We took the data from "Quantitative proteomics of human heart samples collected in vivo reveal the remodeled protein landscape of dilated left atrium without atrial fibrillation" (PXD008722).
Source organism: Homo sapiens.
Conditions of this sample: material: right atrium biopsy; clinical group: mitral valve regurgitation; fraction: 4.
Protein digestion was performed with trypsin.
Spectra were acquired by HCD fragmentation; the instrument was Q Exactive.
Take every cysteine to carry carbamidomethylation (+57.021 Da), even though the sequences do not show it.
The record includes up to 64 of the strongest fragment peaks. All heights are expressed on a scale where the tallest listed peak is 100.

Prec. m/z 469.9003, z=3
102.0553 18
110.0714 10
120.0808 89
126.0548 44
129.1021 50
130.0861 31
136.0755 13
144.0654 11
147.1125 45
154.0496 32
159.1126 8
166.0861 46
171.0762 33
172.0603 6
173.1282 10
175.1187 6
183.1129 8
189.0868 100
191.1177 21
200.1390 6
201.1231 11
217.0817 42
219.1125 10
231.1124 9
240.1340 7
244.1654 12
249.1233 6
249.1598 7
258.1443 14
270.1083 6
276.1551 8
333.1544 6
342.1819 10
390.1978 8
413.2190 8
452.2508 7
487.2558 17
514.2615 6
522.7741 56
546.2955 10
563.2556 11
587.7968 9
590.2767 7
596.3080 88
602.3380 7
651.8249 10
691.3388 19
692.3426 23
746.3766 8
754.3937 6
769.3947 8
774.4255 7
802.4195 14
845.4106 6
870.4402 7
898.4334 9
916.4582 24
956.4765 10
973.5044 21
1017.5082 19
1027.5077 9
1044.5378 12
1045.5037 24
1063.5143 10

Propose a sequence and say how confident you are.
SEFANLRAENEK 99%

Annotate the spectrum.
m/z 147.1125: y1
m/z 276.1551: y2
m/z 390.1978: y3
m/z 590.2767: y5
m/z 746.3766: y6
m/z 973.5044: y8
m/z 487.2558: y8^2
m/z 1044.5378: y9
m/z 522.7741: y9^2
m/z 596.3080: y10^2
m/z 217.0817: b2
m/z 129.1021: y1-H2O
m/z 130.0861: y1-NH3
m/z 258.1443: y2-H2O
m/z 956.4765: y8-NH3
m/z 1027.5077: y9-NH3
m/z 514.2615: y9-NH3^2
m/z 587.7968: y10-NH3^2
m/z 651.8249: y11-H2O^2
m/z 189.0868: a2
m/z 191.1177: internal FA-CO
m/z 219.1125: internal FA
m/z 333.1544: internal FAN
m/z 102.0553: immonium E
m/z 120.0808: immonium F

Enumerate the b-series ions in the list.
b2.